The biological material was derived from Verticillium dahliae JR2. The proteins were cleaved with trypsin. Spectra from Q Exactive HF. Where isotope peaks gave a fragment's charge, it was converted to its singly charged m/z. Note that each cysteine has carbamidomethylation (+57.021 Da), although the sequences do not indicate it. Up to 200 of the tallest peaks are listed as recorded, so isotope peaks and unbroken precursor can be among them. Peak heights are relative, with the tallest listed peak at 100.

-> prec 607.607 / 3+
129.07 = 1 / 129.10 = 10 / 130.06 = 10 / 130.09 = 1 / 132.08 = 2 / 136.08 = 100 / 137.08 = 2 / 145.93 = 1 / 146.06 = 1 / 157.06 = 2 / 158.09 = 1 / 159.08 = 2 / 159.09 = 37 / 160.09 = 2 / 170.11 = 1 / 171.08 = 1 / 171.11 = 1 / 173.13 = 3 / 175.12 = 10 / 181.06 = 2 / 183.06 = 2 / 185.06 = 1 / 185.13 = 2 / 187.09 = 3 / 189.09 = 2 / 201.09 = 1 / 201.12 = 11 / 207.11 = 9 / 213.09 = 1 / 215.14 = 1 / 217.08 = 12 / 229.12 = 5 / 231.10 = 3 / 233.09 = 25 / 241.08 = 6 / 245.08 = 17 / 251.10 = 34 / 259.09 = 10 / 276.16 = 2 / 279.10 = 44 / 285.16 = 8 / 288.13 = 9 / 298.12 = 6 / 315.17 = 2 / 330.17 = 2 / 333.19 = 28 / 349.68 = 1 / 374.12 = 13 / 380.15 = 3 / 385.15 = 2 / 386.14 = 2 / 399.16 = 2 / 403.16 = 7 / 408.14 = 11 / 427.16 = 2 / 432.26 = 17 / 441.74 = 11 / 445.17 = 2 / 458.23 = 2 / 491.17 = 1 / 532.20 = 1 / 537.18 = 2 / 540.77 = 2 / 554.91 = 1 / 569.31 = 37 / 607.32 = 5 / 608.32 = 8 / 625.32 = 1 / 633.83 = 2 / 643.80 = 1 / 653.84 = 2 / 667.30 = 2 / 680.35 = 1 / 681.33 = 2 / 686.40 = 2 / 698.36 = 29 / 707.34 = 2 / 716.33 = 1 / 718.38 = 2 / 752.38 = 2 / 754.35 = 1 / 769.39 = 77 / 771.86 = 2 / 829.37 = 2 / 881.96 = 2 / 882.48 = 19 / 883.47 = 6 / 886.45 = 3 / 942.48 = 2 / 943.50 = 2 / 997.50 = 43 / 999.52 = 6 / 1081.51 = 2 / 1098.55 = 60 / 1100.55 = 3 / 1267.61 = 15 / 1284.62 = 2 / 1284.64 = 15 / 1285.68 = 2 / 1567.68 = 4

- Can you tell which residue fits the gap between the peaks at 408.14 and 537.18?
  Here the gap is 129.04, a match for glutamate (E) with its residue mass of 129.04.

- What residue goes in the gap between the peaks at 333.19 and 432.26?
  The gap comes to 99.07. The residue that fits is valine (V), residue mass 99.07.

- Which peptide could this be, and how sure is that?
  YDEEWTDIAEHVGTR, confident, 99%

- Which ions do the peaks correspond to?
  y1: 175.12
y2: 276.16
y3: 333.19
y4: 432.26
y5: 569.31
y5²⁺: 285.16
y6: 698.36
y6²⁺: 349.68
y7: 769.39
y8: 882.48
y8²⁺: 441.74
y9: 997.50
y10: 1098.55
y11: 1284.64
y12²⁺: 707.34
y13²⁺: 771.86
y14²⁺: 829.37
b2: 279.10
b3: 408.14
b4: 537.18
y1-NH3: 158.09
y6-H2O: 680.35
y6-NH3: 681.33
y10-NH3: 1081.51
y10-H2O²⁺: 540.77
y11-NH3: 1267.61
a2: 251.10
a3: 380.15
internal-GT: 159.08
internal-IA: 185.13
internal-TD-CO: 189.09
internal-AE: 201.09
internal-DI-CO: 201.12
internal-TD: 217.08
internal-DI: 229.12
internal-EE-CO: 231.10
internal-EE-H2O: 241.08
internal-DE: 245.08
internal-EE: 259.09
internal-WT: 288.13
internal-TDI: 330.17
internal-DEE: 374.12
internal-WTD-H2O: 385.15
internal-WTD: 403.16
Y immonium: 136.08
W immonium: 159.09
Y immonium iso1: 137.08
W immonium iso1: 160.09

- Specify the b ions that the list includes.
  b2, b3 and b4.

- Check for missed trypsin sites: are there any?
  None.

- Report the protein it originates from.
  Carnitine O-acetyltransferase, mitochondrial (VDGE_09045, A0A444S5P3), residues 427 to 441; the same sequence is also encoded elsewhere (other genes: 1).

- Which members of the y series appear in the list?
  y1, y2, y3, y4, y5, y6, y7, y8, y9, y10, y11, y12, y13 and y14.